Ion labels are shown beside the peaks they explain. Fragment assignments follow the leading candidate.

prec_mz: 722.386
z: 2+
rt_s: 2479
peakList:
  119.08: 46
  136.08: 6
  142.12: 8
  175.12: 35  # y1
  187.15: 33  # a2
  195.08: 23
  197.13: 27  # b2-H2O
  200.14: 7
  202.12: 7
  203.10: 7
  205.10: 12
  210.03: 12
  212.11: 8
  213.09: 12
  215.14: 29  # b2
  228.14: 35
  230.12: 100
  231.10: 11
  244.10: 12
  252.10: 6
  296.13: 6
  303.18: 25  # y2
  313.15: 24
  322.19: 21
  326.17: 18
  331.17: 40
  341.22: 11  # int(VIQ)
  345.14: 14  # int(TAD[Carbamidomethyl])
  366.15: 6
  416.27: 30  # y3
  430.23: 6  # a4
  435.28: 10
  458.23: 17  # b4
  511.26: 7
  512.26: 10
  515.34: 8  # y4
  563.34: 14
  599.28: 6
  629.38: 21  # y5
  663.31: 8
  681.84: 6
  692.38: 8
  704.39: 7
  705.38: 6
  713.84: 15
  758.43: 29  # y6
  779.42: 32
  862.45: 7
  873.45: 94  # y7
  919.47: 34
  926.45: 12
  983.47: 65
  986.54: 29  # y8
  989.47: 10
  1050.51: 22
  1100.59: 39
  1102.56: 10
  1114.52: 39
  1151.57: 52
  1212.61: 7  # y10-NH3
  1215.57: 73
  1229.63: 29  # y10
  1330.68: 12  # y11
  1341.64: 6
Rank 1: ITAD[Carbamidomethyl]LDENVIQR [fair, 75%]; alternatively anything else [speculative, 25%]
Measured neutral mass: 1442.757 Da

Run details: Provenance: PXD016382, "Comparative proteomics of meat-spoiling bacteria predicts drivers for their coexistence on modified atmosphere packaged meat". Sample details: material: bacterial cells; medium: meat simulation medium; time: exponential growth phase. The digesting enzyme was trypsin. Instrument = Q Exactive HF-X; fragmentation = HCD.